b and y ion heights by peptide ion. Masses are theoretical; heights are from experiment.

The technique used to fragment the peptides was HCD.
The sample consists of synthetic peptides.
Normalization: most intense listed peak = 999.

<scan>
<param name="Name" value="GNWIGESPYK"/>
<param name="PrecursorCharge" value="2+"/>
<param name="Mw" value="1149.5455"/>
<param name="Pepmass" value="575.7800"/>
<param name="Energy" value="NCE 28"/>
<MZ>147.113 172.072 310.176 358.151 407.229 471.235 490.248 494.261 623.304 680.325 793.409 979.488</MZ>
<abundance>30 70 10 310 110 30 60 130 40 999 430 130</abundance>
<assignment>"y1" "b2" "y2" "b3" "y3" "b4" "y8++" "y4" "y5" "y6" "y7" "y8"</assignment>
</scan>

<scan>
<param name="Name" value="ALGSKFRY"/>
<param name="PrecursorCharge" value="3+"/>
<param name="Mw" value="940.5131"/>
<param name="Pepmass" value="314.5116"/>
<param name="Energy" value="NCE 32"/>
<MZ>182.081 185.128 307.176 338.182 350.692 379.203 485.251 613.346 700.378 757.399</MZ>
<abundance>90 40 80 150 100 160 999 310 180 200</abundance>
<assignment>"y1" "b2" "y4++" "y2" "y5++" "y6++" "y3" "y4" "y5" "y6"</assignment>
</scan>

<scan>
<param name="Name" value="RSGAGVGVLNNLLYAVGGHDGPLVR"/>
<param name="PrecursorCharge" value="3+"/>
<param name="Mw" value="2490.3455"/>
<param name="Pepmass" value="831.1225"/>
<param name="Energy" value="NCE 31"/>
<MZ>175.119 274.187 342.693 397.219 399.235 425.730 429.220 454.241 456.257 484.324 503.775 513.278 528.289 539.294 541.346 569.820 585.310 620.825 626.362 656.373 677.367 684.379 707.894 743.412 793.432 797.463 850.453 904.494 907.474 911.506 976.011 1004.522 1006.543 1025.549 1077.580 1109.590 1138.633 1240.643 1251.717 1353.727 1485.817 1584.886</MZ>
<abundance>310 40 70 170 40 40 50 250 190 60 220 929 160 140 949 929 130 210 260 290 130 480 100 70 110 270 240 60 999 190 50 40 500 490 579 80 300 619 280 250 60 50</abundance>
<assignment>"y1" "y2" "b8++" "y7++" "b9++" "y8++" "b5" "y9++" "b10++" "y4" "y10++" "b11++" "b6" "y11++" "y5" "b12++" "b7" "y12++" "b13++" "y6" "y13++" "b8" "b14++" "b15++" "y7" "b9" "y8" "y17++" "y9" "b10" "b20++" "b21++" "y10" "b11" "y11" "b23++" "b12" "y12" "b13" "y13" "b15" "b16"</assignment>
</scan>

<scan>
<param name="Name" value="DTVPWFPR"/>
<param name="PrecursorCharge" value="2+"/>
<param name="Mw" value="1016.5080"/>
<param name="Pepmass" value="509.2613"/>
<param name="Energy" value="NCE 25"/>
<MZ>217.082 272.172 316.150 351.690 401.224 419.240 605.319 702.372 801.441</MZ>
<abundance>120 30 30 889 90 60 60 999 50</abundance>
<assignment>"b2" "y2" "b3" "y5++" "y6++" "y3" "y4" "y5" "y6"</assignment>
</scan>

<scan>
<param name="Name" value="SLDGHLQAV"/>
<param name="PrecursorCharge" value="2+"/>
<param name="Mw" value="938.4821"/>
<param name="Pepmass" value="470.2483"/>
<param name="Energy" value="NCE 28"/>
<MZ>118.086 189.123 201.123 316.150 317.182 376.190 411.709 426.732 430.266 510.231 567.325 623.315 624.346 739.373 751.373 822.410 852.457</MZ>
<abundance>500 500 589 60 30 120 50 40 30 160 60 350 150 999 549 470 40</abundance>
<assignment>"y1" "y2" "b2" "b3" "y3" "b7++" "b8++" "y8++" "y4" "b5" "y5" "b6" "y6" "y7" "b7" "b8" "y8"</assignment>
</scan>

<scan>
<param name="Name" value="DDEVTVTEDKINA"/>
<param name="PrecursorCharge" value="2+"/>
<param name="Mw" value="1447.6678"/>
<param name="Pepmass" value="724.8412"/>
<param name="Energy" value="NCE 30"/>
<MZ>204.098 231.061 317.182 360.104 445.277 459.172 560.220 560.304 659.288 689.346 760.336 790.394 889.463 990.510 1089.579 1245.584</MZ>
<abundance>140 410 20 999 80 210 170 90 30 140 30 400 180 330 60 120</abundance>
<assignment>"y2" "b2" "y3" "b3" "y4" "b4" "b5" "y5" "b6" "y6" "b7" "y7" "y8" "y9" "y10" "b11"</assignment>
</scan>

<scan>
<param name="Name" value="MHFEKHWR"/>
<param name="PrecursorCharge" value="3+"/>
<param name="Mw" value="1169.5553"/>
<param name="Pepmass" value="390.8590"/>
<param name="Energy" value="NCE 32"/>
<MZ>175.119 249.632 269.107 313.680 361.198 378.201 416.175 451.735 498.257 520.265 626.352 755.395 902.463</MZ>
<abundance>430 549 549 150 999 90 140 250 889 270 470 480 390</abundance>
<assignment>"y1" "y3++" "b2" "y4++" "y2" "y5++" "b3" "y6++" "y3" "y7++" "y4" "y5" "y6"</assignment>
</scan>